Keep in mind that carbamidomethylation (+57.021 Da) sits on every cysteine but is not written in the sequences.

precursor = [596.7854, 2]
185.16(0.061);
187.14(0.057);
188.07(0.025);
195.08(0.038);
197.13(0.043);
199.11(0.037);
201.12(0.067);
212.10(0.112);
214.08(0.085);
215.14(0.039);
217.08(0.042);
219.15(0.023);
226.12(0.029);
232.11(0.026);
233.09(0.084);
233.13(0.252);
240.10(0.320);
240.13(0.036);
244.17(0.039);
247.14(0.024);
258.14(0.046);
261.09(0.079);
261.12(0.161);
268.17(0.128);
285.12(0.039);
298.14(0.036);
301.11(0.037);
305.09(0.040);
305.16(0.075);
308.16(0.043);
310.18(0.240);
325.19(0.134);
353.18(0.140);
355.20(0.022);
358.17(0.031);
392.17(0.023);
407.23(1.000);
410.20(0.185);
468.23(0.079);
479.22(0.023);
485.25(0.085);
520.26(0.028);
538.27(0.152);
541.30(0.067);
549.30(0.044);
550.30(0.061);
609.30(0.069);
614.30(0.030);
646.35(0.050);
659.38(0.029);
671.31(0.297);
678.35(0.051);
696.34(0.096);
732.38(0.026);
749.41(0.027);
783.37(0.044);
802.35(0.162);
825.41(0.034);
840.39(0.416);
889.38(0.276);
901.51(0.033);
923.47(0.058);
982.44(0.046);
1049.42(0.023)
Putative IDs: {"[Gln->pyro-Glu]-QQIGSSAMPYK": "confident"}
Mods: cyclisation to pyroglutamate on the N-terminus
Mass error: -2.6 ppm
Matched intensity: 56%
Bonds covered: 8 of 10
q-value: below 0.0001
Taxon: Homo sapiens
Interpreted peaks:
407.23	y3
840.39	y8
240.10	b2
233.13	int PY-CO
310.18	y2
410.20	b4
261.12	int PY
538.27	y4
353.18	b3
325.19	a3
212.10	a2
696.34	y6
609.30	y5
258.14	int IGS
783.37	y7
240.13	int IGS-H2O
520.26	y4-H2O
479.22	b5-H2O
392.17	int MPY

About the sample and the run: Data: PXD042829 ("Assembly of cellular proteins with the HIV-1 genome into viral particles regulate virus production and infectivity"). Organism(s): Homo sapiens. The digesting enzyme was trypsin. The instrument used was Q Exactive. The software merged each recognised isotope cluster into one peak at charge 1.